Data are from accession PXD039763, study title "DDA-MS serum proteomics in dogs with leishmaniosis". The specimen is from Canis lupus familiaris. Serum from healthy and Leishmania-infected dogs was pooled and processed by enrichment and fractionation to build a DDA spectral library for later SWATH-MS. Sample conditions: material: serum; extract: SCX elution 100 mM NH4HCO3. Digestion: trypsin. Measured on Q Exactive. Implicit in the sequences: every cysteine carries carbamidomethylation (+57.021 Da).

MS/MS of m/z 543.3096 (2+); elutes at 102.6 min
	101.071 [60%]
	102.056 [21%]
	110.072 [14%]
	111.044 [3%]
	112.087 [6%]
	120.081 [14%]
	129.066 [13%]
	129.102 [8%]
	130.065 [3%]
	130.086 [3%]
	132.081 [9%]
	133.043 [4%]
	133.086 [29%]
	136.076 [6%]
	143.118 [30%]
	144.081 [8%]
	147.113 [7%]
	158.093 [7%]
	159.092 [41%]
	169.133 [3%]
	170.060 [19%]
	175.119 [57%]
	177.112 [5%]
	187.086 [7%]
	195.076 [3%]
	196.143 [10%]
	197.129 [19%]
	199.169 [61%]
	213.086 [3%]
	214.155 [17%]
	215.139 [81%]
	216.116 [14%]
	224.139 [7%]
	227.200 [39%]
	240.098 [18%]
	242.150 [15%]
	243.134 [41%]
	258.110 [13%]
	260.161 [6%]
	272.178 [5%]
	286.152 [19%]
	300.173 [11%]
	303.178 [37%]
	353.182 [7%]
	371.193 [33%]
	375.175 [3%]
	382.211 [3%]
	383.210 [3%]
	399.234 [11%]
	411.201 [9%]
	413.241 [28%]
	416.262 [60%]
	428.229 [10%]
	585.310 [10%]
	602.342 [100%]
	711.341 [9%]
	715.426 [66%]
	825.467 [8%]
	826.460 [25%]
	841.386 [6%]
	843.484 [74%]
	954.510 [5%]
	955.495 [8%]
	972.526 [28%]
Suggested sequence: LEQLWLQR
Estimated probability: 99%
Formula: C50H80N14O13 | Monoisotopic mass: 1084.6029 Da | Precursor mass error: +1.6 ppm | Matched intensity: 68% | Backbone bonds with an ion: 7 of 7 | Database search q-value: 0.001 | Residues whose order the peaks leave open: none
Interpreted peaks: 175.119 y1; 303.178 y2; 416.262 y3; 602.342 y4; 715.426 y5; 843.484 y6; 972.526 y7; 243.134 b2; 371.193 b3; 158.093 y1-NH3; 286.152 y2-NH3; 399.234 y3-NH3; 585.310 y4-NH3; 826.460 y6-NH3; 954.510 y7-H2O; 955.495 y7-NH3; 353.182 b3-H2O; 215.139 a2; 214.155 internal QL-CO; 240.098 internal EQ-H2O; 242.150 internal QL; 258.110 internal EQ; 272.178 internal LW-CO; 300.173 internal LW; 428.229 internal QLW; 101.071 immonium Q; 102.056 immonium E; 112.087 immonium R-NH3; 159.092 immonium W